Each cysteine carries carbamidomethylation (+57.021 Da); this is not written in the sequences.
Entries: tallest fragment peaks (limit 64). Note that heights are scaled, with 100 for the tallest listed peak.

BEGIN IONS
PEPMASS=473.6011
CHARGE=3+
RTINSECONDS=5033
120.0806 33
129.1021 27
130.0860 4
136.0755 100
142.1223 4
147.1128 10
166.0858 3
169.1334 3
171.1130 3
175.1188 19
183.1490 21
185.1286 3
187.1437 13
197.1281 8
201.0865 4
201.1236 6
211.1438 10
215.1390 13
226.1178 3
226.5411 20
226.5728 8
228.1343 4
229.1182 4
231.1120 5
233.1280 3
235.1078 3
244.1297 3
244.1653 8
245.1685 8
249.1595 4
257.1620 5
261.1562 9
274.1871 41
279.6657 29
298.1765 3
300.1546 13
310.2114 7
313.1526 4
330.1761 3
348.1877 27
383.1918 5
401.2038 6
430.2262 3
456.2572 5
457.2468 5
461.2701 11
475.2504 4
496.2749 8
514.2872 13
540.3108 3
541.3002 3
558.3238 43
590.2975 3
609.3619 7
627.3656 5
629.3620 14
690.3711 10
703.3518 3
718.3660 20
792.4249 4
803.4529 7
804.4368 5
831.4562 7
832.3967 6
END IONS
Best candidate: LTLADIYAPISNK 0.99
PTMs: none
Molecular formula: C65H107N15O20
Calculated mass: 1417.7817 Da
Explained intensity: 63%
Cleavages seen: 9 of 12
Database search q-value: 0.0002
Protein: Oligoendopeptidase F (Ferpe_1520, H9UDJ5)
Position in protein: 279-291
Taxon: Fervidobacterium pennivorans
Neutral mass: 1417.781 Da
Order not shown by the fragments: L1-T2, L3-D5
Ions assigned: 129.1021 is y1-H2O, 130.0860 is y1-NH3, 136.0755 is imm(Y), 147.1128 is y1, 166.0858 is y3-NH3 2+, 183.1490 is int. PI-CO, 185.1286 is int. LA, 187.1437 is a2, 197.1281 is b2-H2O, 201.1236 is int. IS, 211.1438 is int. PI, 215.1390 is b2, 229.1182 is int. DI, 235.1078 is int. YA, 244.1297 is y2-NH3, 261.1562 is y2, 279.6657 is y5 2+, 298.1765 is int. PIS, 300.1546 is int. LAD, 310.2114 is b3-H2O, 330.1761 is y3-H2O, 348.1877 is y3, 401.2038 is int. TLAD, 461.2701 is y4, 496.2749 is b5-H2O, 514.2872 is b5, 540.3108 is y5-H2O, 541.3002 is y5-NH3, 558.3238 is y5, 609.3619 is b6-H2O, 627.3656 is b6, 629.3620 is y6, 792.4249 is y7

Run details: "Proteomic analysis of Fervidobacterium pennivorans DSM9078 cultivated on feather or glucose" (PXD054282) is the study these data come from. The material is from Fervidobacterium pennivorans DSM 9078. The enzyme used for digestion was trypsin. Recorded on Orbitrap Exploris 480.